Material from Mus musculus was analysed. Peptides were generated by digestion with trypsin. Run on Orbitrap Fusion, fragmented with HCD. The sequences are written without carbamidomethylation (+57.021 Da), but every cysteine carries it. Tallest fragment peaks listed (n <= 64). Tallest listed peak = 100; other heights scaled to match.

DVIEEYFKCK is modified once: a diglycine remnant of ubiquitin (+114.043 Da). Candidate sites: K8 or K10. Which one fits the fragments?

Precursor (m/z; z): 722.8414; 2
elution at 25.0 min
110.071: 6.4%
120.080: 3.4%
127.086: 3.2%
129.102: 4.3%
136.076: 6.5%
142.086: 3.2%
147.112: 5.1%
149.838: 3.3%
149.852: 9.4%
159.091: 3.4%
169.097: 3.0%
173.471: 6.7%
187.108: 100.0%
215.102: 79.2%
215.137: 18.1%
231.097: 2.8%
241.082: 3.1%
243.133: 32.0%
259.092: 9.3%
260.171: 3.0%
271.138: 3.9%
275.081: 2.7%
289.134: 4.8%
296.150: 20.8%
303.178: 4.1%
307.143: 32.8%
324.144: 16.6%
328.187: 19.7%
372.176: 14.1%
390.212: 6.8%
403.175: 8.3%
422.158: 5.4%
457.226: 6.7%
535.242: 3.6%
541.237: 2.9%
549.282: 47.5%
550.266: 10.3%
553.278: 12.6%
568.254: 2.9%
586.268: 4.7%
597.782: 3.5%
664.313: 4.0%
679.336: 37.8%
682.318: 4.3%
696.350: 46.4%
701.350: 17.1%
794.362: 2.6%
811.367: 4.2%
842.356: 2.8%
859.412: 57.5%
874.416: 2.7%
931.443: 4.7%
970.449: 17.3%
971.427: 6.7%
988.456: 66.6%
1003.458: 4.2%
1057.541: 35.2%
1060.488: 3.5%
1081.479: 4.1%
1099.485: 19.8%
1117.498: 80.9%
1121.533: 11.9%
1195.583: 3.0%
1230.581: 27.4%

The modification resides on K8; written in full, DVIEEYFK[GG]CK. y1 at 147.112 and y2 at 307.143 can be explained by K8 but not by K10.

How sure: 99%
What each peak is: {"immonium F": 120.08, "y1-H2O": 129.10, "immonium Y": 136.08, "y1": 147.11, "a2": 187.11, "b2": 215.10, "internal IE-CO": 215.14, "internal EE-CO": 231.10, "internal EE-H2O": 241.08, "internal IE": 243.13, "internal EE": 259.09, "y2-H2O": 289.13, "y2": 307.14, "b3": 328.19, "internal IEE": 372.18, "internal FK[GG]": 390.21, "internal K[GG]C": 403.18, "internal EEY": 422.16, "b4": 457.23, "internal IEEY": 535.24, "y3": 549.28, "internal YFK[GG]": 553.28, "b5": 586.27, "internal EYFK[GG]": 682.32, "y4": 696.35, "y5": 859.41, "y6-H2O": 970.45, "y6-NH3": 971.43, "y6": 988.46, "y7-H2O": 1099.49, "y7": 1117.50, "y8": 1230.58}